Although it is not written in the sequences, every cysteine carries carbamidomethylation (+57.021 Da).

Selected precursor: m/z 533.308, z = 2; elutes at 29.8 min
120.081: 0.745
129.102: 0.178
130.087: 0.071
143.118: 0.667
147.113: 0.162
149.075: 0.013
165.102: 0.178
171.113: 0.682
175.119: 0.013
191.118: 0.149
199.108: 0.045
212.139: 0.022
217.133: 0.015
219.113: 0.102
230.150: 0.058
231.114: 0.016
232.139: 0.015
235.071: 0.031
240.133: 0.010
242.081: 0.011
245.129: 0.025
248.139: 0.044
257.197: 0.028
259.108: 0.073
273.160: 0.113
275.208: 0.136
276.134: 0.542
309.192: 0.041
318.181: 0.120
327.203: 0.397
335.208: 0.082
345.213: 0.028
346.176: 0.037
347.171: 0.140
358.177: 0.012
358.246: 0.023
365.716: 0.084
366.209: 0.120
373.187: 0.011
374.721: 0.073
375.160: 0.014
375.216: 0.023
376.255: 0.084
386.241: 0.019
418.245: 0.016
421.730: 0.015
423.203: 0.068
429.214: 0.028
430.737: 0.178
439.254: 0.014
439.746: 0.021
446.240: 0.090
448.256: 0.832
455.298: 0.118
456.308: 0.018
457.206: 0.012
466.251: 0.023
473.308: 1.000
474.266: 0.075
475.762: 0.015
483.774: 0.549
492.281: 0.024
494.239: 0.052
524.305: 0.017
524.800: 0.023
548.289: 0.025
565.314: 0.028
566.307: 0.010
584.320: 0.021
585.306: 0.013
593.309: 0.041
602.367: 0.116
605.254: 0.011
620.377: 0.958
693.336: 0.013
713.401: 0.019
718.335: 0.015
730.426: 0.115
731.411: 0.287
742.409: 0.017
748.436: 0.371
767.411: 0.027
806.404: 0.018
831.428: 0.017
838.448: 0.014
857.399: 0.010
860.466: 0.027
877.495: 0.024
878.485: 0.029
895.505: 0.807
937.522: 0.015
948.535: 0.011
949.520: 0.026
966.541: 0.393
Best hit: VAFQFPTKK
Estimated confidence: 99%
Not ruled out: -
Modified residues: none; Cleavages seen: 8 of 8; Order not shown by the fragments: none
Fragment annotation: 147.113 y1 +K, 275.208 y2 +K, 376.255 y3 +T, 473.308 y4 +P, 620.377 y5 +F, 748.436 y6 +Q, 374.721 y6^2+, 895.505 y7 +F, 448.256 y7^2+, 966.541 y8 +A, 483.774 y8^2+, 171.113 b2 +VA, 318.181 b3 +F, 446.240 b4 +Q, 593.309 b5 +F, 129.102 y1-H2O, 130.087 y1-NH3, 257.197 y2-H2O, 358.246 y3-H2O, 455.298 y4-H2O, 602.367 y5-H2O, 730.426 y6-H2O, 731.411 y6-NH3, 365.716 y6-H2O^2+, 366.209 y6-NH3^2+, 877.495 y7-H2O, 878.485 y7-NH3, 439.254 y7-H2O^2+, 439.746 y7-NH3^2+, 948.535 y8-H2O, 949.520 y8-NH3, 429.214 b4-NH3, 143.118 a2, 418.245 a4, 565.314 a5, 524.305 parent-H2O^2+, 524.800 parent-NH3^2+, 191.118 internal AF-CO, 199.108 internal PT, 212.139 internal TK-H2O, 217.133 internal FP-CO, 219.113 internal AF, 230.150 internal TK, 245.129 internal FP, 248.139 internal FQ-CO, 276.134 internal FQ, 309.192 internal PTK-H2O, 327.203 internal PTK, 346.176 internal FPT, 347.171 internal AFQ, 373.187 internal QFP, 423.203 internal FQF, 494.239 internal AFQF, 120.081 immonium F

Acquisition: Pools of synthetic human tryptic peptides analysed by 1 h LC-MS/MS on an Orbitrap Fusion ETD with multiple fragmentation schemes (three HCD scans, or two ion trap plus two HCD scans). Recorded for this sample: run type: standard. Tandem mass spectra were obtained by HCD. The peptides are synthetic standards.